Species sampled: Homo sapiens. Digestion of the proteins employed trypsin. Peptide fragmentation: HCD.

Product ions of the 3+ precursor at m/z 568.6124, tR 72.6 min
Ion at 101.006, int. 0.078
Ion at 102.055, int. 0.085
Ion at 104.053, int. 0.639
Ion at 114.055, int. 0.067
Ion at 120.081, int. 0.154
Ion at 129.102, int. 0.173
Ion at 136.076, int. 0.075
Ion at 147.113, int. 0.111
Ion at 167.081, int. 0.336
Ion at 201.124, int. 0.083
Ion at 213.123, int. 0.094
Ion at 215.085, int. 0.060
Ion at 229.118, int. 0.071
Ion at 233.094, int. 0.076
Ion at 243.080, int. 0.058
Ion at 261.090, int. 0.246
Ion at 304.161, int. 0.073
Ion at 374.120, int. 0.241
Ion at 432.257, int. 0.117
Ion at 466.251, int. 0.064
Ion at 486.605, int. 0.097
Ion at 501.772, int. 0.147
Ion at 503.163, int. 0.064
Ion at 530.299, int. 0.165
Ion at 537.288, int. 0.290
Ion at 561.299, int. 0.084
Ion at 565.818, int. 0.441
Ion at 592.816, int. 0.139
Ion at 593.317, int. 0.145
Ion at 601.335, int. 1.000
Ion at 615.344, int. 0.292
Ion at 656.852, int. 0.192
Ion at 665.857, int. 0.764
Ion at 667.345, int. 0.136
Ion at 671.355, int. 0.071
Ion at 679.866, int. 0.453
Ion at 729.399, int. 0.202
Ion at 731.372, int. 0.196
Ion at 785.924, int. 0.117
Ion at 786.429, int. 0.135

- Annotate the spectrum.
  y1+ 147.113, y3+ 432.257, y4+ 561.299, y8++ 530.299, y9++ 565.818, y10++ 601.335, y11++ 665.857, y12++ 731.372, b2+ 243.080, b3+ 374.120, b4+ 503.163, y1-H2O+ 129.102, y11-H2O++ 656.852, a2+ 215.085, ME-CO internal 233.094, ME internal 261.090, imm. E 102.055, imm. M 104.053

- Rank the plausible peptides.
  * (pyro)-QMMEAATRQIEERK, probability 0.99

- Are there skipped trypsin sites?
  Missed sites: 2, after R8 and R13.